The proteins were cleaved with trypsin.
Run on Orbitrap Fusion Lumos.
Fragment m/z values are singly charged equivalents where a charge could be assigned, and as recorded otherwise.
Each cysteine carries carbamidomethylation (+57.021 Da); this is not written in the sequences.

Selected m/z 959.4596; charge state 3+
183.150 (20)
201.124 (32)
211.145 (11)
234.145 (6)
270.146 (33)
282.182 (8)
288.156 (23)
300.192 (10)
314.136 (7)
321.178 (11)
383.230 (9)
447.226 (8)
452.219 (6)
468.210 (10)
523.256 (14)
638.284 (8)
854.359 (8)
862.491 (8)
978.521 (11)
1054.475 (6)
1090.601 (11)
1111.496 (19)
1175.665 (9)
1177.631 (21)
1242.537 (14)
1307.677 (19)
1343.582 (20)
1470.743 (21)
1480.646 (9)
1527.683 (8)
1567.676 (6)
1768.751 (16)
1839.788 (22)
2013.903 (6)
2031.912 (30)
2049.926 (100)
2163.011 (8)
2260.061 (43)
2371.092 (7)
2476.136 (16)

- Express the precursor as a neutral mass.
  Using (m/z − 1.00728) × 3, the mass is 2875.357 Da.

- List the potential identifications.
  SLSISEPIPIASNSHTMGSLTDDAMSSK, probability 99%

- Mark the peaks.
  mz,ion
183.150,internal-PI-28
201.124,b2
211.145,internal-PI
234.145,y2
270.146,b3-18
282.182,internal-PIA
288.156,b3
314.136,internal-SEP
321.178,y3
383.230,b4-18
452.219,y4
523.256,y5
638.284,y6
854.359,y8
1054.475,y10
1111.496,y11
1242.537,y12
1343.582,y13
1480.646,y14
1567.676,y15
1768.751,y17
1839.788,y18
2031.912,y20-18
2049.926,y20
2163.011,y21
2260.061,y22
2371.092,y23-18
2476.136,y24

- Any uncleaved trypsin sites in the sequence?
  Count: 0.

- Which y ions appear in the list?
  y2, y3, y4, y5, y6, y8, y10, y11, y12, y13, y14, y15, y17, y18, y20, y21, y22 and y24.

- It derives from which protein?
  GTPase-activating protein BEM2/IPL2 (BEM2, P39960), residues 922 to 949.